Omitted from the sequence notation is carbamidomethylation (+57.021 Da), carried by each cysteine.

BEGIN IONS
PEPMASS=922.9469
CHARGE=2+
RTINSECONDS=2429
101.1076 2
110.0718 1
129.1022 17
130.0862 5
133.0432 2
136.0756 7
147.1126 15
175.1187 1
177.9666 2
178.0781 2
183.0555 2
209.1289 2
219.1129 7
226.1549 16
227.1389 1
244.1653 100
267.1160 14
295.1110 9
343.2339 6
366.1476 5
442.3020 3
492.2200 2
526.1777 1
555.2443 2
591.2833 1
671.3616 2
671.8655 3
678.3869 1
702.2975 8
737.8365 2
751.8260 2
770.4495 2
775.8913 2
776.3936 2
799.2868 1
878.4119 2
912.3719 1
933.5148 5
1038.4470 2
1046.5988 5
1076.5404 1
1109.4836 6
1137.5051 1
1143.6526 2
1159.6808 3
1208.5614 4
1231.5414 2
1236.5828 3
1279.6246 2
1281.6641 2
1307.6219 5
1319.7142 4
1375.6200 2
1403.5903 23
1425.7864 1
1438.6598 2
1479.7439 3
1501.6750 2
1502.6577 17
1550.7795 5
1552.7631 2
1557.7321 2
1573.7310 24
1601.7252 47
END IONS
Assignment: YMACCLLYRGDVVPK
Est. probability: 99%
Mods: only the fixed ones; Molecular formula: C81H129N21O22S3; Monoisotopic mass: 1843.8783 Da; Explained intensity: 84%; Bond coverage: 12 of 14; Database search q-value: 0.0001; Measured neutral mass: 1843.879 Da
Ion assignments: 101.1076 immonium K; 129.1022 y1-H2O; 130.0862 y1-NH3; 133.0432 immonium C(cam); 136.0756 immonium Y; 147.1126 y1; 226.1549 y2-H2O; 227.1389 y2-NH3; 244.1653 y2; 267.1160 a2; 295.1110 b2; 343.2339 y3; 366.1476 b3; 442.3020 y4; 492.2200 internal YRGD; 526.1777 b4; 702.2975 b11++; 751.8260 b12++; 770.4495 y7; 775.8913 y13++; 776.3936 y13++ isotope; 799.2868 b6; 912.3719 b7; 933.5148 y8; 1046.5988 y9; 1159.6808 y10; 1231.5414 b9; 1319.7142 y11; 1403.5903 b11; 1479.7439 y12; 1502.6577 b12; 1550.7795 y13; 1573.7310 a13; 1601.7252 b13

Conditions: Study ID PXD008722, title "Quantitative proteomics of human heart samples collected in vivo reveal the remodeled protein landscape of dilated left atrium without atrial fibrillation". Sampled organism(s): Homo sapiens. The sample: material: right atrium biopsy; clinical group: mitral valve regurgitation; fraction: 5. The peptides result from digestion with trypsin. Acquisition details: instrument Q Exactive, fragmentation HCD.